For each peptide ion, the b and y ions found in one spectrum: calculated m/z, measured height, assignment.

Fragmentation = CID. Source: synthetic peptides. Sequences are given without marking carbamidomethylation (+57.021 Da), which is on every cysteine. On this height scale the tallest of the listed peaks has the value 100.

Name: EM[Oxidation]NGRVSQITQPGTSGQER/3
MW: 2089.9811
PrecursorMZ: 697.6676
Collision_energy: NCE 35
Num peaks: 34
391.128 1 b3
416.201 26 y8 2+
459.709 2 b8 2+
480.231 5 y9 2+
489.242 6 y4
516.251 11 b9 2+
530.755 3 y10 2+
566.774 11 b10 2+
576.274 9 y5
587.297 4 y11 2+
604.251 3 b5
630.804 76 b11 2+
651.326 3 y12 2+
677.321 18 y6
679.330 36 b12 2+
707.841 2 b13 2+
734.343 6 y7
744.376 1 y14 2+
758.365 5 b14 2+
790.351 2 b7
801.881 6 b15 2+
822.427 1 y15 2+
830.391 3 b16 2+
831.396 100 y8
850.937 2 y16 2+
894.421 3 b17 2+
907.959 4 y17 2+
918.410 4 b8
958.942 2 b18 2+
959.454 12 y9
1031.494 3 b9
1060.502 6 y10
1132.542 4 b10
1260.600 10 b11

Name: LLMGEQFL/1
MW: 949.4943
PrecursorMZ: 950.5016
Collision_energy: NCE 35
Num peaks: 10
358.216 1 b3
407.229 5 y3
415.237 1 b4
536.271 2 y4
544.280 9 b5
593.293 23 y5
672.339 47 b6
724.333 59 y6
819.407 100 b7
837.417 3 y7

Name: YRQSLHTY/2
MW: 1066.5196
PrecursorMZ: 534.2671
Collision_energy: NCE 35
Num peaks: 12
182.081 6 y1
283.129 31 y2
320.172 5 b2
393.206 91 b6 2+
420.188 29 y3
443.730 100 b7 2+
448.230 2 b3
452.735 21 y7 2+
620.304 7 y5
648.346 42 b5
748.362 3 y6
785.405 51 b6

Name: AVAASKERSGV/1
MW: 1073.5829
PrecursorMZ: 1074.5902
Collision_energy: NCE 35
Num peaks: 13
400.219 9 b5
418.241 47 y4
528.314 15 b6
547.283 7 y5
657.357 31 b7
675.378 15 y6
762.410 18 y7
813.458 100 b8
833.448 19 y8
900.490 39 b9
904.485 20 y9
957.511 44 b10
1003.553 6 y10

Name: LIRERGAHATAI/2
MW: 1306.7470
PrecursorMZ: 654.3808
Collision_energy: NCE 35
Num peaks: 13
383.277 4 b3
467.272 6 b8 2+
502.791 5 b9 2+
512.319 13 b4
541.297 4 y10 2+
553.315 7 b10 2+
583.320 1 y6
588.833 20 b11 2+
597.839 100 y11 2+
640.341 3 y7
668.420 3 b5
796.479 16 b7
925.485 6 y9

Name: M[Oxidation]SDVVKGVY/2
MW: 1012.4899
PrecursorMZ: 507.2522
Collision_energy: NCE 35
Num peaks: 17
182.081 50 y1
235.075 12 b2
281.150 2 y2
338.171 4 y3
350.102 10 b3
367.181 2 b7 2+
416.715 18 b8 2+
449.170 18 b4
466.266 24 y4
548.238 16 b5
565.334 32 y5
664.403 15 y6
676.333 4 b6
733.355 10 b7
779.430 18 y7
832.423 100 b8
866.462 4 y8